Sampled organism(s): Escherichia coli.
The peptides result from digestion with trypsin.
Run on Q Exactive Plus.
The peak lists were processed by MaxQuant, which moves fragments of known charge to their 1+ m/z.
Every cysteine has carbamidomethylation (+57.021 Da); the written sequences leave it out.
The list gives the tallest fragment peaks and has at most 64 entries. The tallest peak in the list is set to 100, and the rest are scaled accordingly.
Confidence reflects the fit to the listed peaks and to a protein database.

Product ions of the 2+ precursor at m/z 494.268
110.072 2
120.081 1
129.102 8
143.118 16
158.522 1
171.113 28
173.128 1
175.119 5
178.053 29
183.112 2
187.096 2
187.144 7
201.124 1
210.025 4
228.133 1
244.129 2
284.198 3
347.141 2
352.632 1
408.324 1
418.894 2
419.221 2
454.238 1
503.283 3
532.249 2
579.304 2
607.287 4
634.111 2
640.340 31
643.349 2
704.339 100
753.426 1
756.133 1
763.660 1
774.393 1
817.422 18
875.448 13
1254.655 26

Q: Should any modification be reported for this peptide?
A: Yes, the peptide has oxidation on M6.

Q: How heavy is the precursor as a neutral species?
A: 986.521 Da, found by subtracting 1.00728 from the m/z and multiplying the difference by 2.

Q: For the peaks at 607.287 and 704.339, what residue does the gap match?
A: Gap of 97.052 observed, consistent with residue mass 97.053 for proline (P).

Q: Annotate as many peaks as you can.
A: 175.119 (y1 +R), 607.287 (y5), 704.339 (y6 +P), 817.422 (y7 +L), 171.113 (b2 +AV), 284.198 (b3 +L), 640.340 (y6-CH4SO), 753.426 (y7-CH4SO), 143.118 (a2)

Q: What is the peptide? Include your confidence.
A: AVLPGM[Oxidation]VER
Assignment confidence: near certain

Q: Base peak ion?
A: The identity of the m/z 704.339 peak is y6: the last 6 residues (PGMVER), charge 1+.